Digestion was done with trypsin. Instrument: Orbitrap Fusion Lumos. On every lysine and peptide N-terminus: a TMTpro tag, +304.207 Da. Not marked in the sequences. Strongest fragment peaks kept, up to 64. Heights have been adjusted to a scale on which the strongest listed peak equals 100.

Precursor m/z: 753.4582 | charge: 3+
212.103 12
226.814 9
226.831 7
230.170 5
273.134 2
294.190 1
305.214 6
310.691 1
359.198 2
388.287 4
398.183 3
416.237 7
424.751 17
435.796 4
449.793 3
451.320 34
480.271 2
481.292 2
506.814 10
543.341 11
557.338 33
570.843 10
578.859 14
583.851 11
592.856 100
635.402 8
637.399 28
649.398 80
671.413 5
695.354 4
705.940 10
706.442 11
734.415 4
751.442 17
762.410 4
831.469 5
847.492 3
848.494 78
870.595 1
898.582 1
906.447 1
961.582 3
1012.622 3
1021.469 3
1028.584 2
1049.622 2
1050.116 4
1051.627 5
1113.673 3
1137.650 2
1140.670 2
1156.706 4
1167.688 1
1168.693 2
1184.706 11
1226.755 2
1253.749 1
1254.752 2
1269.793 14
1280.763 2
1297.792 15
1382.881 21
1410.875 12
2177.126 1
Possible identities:
1. RVQPINTALIPNWK (prob. 99%)
Error: -1.3 ppm | Bond coverage: 9 of 13 | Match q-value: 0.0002 | Neutral mass: 2257.353 Da
Explained peaks: 451.320 -> y1, 637.399 -> y2, 751.442 -> y3, 848.494 -> y4, 424.751 -> y4 2+, 961.582 -> y5, 481.292 -> y5 2+, 898.582 -> b5, 449.793 -> b5 2+, 1012.622 -> b6, 506.814 -> b6 2+, 1113.673 -> b7, 557.338 -> b7 2+, 1184.706 -> b8, 592.856 -> b8 2+, 1297.792 -> b9, 649.398 -> b9 2+, 1410.875 -> b10, 705.940 -> b10 2+, 310.691 -> y2-NH3 2+, 734.415 -> y3-NH3, 831.469 -> y4-NH3, 416.237 -> y4-NH3 2+, 671.413 -> b3-NH3, 1167.688 -> b8-NH3, 583.851 -> b8-H2O 2+, 1280.763 -> b9-NH3, 1156.706 -> a8, 1269.793 -> a9, 1382.881 -> a10, 212.103 -> int PN, 398.183 -> int PNW, 305.214 -> tag ion, 706.442 -> b10 2+ M+1, 1168.693 -> b8-NH3 M+1